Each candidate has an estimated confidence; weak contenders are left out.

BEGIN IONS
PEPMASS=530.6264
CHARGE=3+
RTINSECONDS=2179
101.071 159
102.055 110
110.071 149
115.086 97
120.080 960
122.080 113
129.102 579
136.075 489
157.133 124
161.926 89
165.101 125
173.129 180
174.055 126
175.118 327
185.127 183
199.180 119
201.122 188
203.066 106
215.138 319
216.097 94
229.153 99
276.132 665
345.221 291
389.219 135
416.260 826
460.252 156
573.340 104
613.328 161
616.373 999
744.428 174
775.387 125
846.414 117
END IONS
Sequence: FQIAISDAQSLALGR, 99%
Formula: C70H116N20O22
Error: +0.0 ppm
Matched intensity: 70%
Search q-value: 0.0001
Source protein: Chaperone protein ClpB (clpB, Q9KU18)
Measured neutral mass: 1588.857 Da
Residues the ladder does not order: F1-Q2, S6-D7, S10-L11, L13-G14
What each peak is: 101.07 (imm(Q)), 120.08 (imm(F)), 157.13 (IA-CO internal), 173.13 (IS-CO internal), 175.12 (y1), 185.13 (IA internal), 201.12 (IS internal), 203.07 (SD internal), 216.10 (QS internal), 276.13 (b2), 345.22 (y3), 389.22 (b3), 416.26 (y4), 460.25 (b4), 573.34 (b5), 616.37 (y6), 744.43 (y7), 775.39 (b7), 846.41 (b8)

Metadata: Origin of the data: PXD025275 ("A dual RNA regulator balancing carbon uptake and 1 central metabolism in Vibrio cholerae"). Sampled organism(s): Vibrio cholerae O1 biovar El Tor str. N16961. Sample details: material: cell lysate immunoprecipitate; genotype: wild type with SPA-tagged vcdP over-expression plasmid; treatment: anti-FLAG pull-down; medium: LB; time: mid-log phase. Proteolysis: trypsin. For these measurements the instrument was Q Exactive Plus and fragmentation was done by HCD.